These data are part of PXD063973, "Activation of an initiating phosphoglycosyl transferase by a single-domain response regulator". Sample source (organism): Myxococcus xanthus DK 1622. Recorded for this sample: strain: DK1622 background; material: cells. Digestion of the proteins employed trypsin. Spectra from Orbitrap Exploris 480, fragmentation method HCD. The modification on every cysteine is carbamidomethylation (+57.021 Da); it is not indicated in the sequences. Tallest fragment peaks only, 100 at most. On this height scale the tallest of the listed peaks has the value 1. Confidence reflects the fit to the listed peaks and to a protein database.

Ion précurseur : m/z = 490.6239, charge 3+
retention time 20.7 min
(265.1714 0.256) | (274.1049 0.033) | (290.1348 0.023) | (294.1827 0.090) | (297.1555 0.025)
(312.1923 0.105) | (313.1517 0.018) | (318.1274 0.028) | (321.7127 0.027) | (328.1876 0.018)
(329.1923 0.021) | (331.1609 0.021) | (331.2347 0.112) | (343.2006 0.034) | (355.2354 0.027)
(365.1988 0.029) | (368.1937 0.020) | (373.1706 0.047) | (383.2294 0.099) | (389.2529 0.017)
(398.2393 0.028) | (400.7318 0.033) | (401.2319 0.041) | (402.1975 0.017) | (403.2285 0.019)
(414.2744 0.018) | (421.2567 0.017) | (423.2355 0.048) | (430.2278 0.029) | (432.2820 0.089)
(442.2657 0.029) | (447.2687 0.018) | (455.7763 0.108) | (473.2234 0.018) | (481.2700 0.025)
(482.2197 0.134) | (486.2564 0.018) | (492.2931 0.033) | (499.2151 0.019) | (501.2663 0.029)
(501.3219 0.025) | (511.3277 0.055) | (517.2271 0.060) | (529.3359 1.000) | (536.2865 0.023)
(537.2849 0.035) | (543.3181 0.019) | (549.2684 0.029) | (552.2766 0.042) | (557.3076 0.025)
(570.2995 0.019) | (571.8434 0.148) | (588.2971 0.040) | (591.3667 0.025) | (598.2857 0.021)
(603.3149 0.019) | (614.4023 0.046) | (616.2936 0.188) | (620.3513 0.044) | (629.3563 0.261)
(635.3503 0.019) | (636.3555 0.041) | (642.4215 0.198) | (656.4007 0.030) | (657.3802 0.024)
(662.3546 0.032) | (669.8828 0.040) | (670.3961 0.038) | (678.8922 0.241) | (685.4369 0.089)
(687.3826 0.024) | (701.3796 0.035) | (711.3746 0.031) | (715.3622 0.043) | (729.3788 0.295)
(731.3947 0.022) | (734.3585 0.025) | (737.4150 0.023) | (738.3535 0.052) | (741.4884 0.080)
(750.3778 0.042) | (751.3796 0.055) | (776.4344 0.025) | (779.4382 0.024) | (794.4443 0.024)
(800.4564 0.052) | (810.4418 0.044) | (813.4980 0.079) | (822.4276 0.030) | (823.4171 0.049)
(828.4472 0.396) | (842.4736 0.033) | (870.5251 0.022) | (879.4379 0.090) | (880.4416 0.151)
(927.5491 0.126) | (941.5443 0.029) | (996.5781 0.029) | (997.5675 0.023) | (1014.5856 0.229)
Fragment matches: 331.2347 -> y3+ +LAK, 432.2820 -> y4+ +T, 529.3359 -> y5+ +P, 265.1714 -> y5++, 642.4215 -> y6+ +L, 321.7127 -> y6++, 741.4884 -> y7+ +V, 870.5251 -> y8+ +E, 927.5491 -> y9+ +G, 1014.5856 -> y10+ +S, 571.8434 -> y11++ +K, 629.3563 -> y12++ +D, 678.8922 -> y13++ +V, 328.1876 -> b3+ +IVD, 543.3181 -> b5+ +KS, 729.3788 -> b7+ +GE, 828.4472 -> b8+ +V, 414.2744 -> y4-H2O+, 511.3277 -> y5-H2O+, 996.5781 -> y10-H2O+, 997.5675 -> y10-NH3+, 620.3513 -> y12-H2O++, 669.8828 -> y13-H2O++, 711.3746 -> b7-H2O+, 810.4418 -> b8-H2O+, 701.3796 -> a7+, 800.4564 -> a8+, 274.1049 -> internal SGE, 294.1827 -> internal LPT-H2O, 312.1923 -> internal LPT, 313.1517 -> internal DKS-H2O, 331.1609 -> internal DKS, 343.2006 -> internal VDK, 373.1706 -> internal SGEV, 383.2294 -> internal PTLA, 402.1975 -> internal KSGE, 430.2278 -> internal VDKS
Proposed sequence: IVDKSGEVLPTLAK
Confidence in the match: 0.99
Runners-up: none in contention
Modifications: none
Precursor mass error: -0.2 ppm
Matched intensity: 64%
Backbone bonds with an ion: 11 of 13
Source protein: NAD-dependent protein deacylase (cobB, Q1D737)
Protein's organism: Myxococcus xanthus
Observed mass: 1468.850 Da
Residues whose order the peaks leave open: L12-K14
Probable second peptide in the scan: VGADVDFVR, 2+, precursor 489.25. Ions: 421.2567 -> y3+, 536.2865 -> y4+, 635.3503 -> y5+, 750.3778 -> y6+